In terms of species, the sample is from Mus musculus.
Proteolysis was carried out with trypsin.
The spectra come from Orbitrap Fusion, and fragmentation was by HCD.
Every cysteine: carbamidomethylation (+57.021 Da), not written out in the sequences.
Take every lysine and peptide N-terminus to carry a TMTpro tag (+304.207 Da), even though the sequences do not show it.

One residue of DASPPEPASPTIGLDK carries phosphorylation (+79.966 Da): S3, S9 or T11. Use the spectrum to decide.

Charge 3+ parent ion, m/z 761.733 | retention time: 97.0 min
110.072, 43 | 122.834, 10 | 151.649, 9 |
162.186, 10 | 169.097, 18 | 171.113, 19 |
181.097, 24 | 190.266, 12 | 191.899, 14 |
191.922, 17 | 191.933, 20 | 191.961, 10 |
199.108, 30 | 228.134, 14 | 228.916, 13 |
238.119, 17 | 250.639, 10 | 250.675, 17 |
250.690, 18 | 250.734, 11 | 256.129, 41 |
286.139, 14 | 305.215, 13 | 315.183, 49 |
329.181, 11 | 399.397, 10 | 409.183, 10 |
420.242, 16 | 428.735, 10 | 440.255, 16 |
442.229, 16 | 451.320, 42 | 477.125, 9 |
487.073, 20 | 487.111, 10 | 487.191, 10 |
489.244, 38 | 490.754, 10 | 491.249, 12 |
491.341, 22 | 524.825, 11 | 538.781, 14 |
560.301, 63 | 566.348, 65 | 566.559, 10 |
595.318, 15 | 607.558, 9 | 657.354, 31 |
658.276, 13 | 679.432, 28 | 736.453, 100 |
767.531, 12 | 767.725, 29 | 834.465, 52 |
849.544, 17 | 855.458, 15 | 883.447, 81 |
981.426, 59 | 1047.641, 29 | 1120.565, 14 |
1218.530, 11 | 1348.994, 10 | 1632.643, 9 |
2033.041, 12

S3, not S9, is consistent with b(3)+ at 658.276 and b(6)+ at 981.426. It is S3, and not T11, that fits b(3)+ at 658.276, b(6)+ at 981.426 and y(7)+ at 1047.641. The modification is assigned to S3: DAS[Phospho]PPEPASPTIGLDK.

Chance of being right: 0.99
Ions assigned: 451.320 = y(1)+; 566.348 = y(2)+; 679.432 = y(3)+; 736.453 = y(4)+; 849.544 = y(5)+; 1047.641 = y(7)+; 420.242 = b(1)+; 658.276 = b(3)+; 981.426 = b(6)+; 560.301 = b(3)-H3PO4+; 657.354 = b(4)-H3PO4+; 883.447 = b(6)-H3PO4+; 1218.530 = b(9)-H2O+; 238.119 = int. PAS-H2O; 256.129 = int. PAS; 286.139 = int. SPT; 305.215 = intact tag